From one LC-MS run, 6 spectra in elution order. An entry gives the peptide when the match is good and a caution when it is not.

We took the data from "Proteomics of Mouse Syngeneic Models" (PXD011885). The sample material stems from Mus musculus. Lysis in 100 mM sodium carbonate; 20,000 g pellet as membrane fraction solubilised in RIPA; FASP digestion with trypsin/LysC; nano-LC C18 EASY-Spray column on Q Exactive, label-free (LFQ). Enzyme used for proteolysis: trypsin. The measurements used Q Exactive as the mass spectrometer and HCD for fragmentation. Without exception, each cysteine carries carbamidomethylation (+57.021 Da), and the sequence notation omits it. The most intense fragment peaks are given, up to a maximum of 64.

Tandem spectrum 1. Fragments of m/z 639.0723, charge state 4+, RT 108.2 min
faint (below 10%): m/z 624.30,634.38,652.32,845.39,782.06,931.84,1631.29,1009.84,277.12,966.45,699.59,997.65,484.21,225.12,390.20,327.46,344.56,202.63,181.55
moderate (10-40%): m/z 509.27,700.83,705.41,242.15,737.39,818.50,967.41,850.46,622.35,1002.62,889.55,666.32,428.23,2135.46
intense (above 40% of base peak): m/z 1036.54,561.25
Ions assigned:
| m/z | ion |
|---|---|
| 509.27 | y4 |
| 622.35 | y5 +L |
| 1036.54 | y9 |
| 967.41 | b8 |
| 484.21 | b8++ |
| 561.25 | b10++ +PG |
| 666.32 | b12++ +PL |
| 845.39 | b16++ |
| 966.45 | b18++ +EL |
| 700.83 | b13-H2O++ |
Interpretation: RAETHENEPGPLSVGDELLSQFK 90%

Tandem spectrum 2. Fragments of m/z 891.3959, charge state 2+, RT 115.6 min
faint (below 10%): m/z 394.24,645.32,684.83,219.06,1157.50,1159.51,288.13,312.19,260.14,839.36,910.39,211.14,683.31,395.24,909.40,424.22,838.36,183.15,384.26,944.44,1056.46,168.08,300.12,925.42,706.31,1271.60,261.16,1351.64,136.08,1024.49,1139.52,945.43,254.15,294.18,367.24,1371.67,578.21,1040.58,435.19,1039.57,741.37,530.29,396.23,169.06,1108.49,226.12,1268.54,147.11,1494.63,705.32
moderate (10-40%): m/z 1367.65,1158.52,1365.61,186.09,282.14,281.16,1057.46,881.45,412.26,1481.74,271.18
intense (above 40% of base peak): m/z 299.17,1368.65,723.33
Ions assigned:
| m/z | ion |
|---|---|
| 925.42 | y7 |
| 1024.49 | y8 +V |
| 1139.52 | y9 +D |
| 1268.54 | y10 +E |
| 1365.61 | y11 +P |
| 683.31 | y11++ |
| 288.13 | b2 +TW |
| 839.36 | b7-H2O |
| 260.14 | a2 |
Interpretation: TWEPEDVCSFLENR 90%
Apparently also in the isolation window: QGLLPLTFADPSDYNK [z=2] - y1 147.11, b2 186.09, y2 261.16, b3 299.17, b4 412.26, y3 424.22, y6 723.33, y7 838.36, y8 909.40, y9 1056.46, y10 1157.50, y12 1367.65

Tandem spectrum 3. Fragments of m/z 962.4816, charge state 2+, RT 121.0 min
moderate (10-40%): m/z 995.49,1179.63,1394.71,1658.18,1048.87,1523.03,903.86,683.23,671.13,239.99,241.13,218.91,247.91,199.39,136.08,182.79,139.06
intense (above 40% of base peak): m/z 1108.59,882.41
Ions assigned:
| m/z | ion |
|---|---|
| 882.41 | y7 |
| 995.49 | y8 +I |
| 1108.59 | y9 +L |
| 1179.63 | y10 +A |
| 1394.71 | y12 +SQ |
| 136.08 | immonium Y |
Interpretation: LSEEASQALIEAYVNMR 90%

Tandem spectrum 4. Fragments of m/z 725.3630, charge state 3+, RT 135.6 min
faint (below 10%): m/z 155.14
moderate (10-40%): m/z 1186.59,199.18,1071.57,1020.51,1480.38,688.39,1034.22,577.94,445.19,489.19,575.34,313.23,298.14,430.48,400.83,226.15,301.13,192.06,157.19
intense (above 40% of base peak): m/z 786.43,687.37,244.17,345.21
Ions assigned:
| m/z | ion |
|---|---|
| 244.17 | y2 +PK |
| 345.21 | y3 +T |
| 687.37 | y6 +NDI |
| 786.43 | y7 +V |
| 1071.57 | y10 +DGL |
| 1186.59 | y11 +D |
| 226.15 | y2-H2O |
| 199.18 | a2 |
| 445.19 | internal-DSLE |
Interpretation: LIDSLEWMDDGLVNDITPK 90%

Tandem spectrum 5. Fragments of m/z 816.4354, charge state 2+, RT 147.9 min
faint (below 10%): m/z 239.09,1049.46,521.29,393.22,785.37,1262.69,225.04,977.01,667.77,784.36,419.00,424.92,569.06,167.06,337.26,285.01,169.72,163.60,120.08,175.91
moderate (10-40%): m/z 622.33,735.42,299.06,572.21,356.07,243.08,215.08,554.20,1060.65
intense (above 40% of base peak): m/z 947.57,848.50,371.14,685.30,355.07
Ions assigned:
| m/z | ion |
|---|---|
| 848.50 | y7 |
| 947.57 | y8 +V |
| 1060.65 | y9 +L |
| 572.21 | b6 |
| 685.30 | b7 +L |
| 784.36 | b8 +V |
| 554.20 | b6-H2O |
Interpretation: (pyro)-QGGNTMLVKVVM(ox)VTR 50%; else (pyro)-QGGNTLMVKVVM(ox)VTR 10%; else another sequence or form 40%
The peaks leave doubt about the order of one residue pair.

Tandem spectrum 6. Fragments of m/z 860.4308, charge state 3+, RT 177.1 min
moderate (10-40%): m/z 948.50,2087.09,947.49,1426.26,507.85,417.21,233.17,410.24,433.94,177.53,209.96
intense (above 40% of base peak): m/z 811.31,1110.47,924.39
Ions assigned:
| m/z | ion |
|---|---|
| 811.31 | y6 |
| 924.39 | y7 +L |
| 1110.47 | y8 +W |
| 947.49 | b8 |
| 233.17 | a2 |
Interpretation: LFLEELMAPVVNIWLSEEMCR 60%; else another sequence or form 40%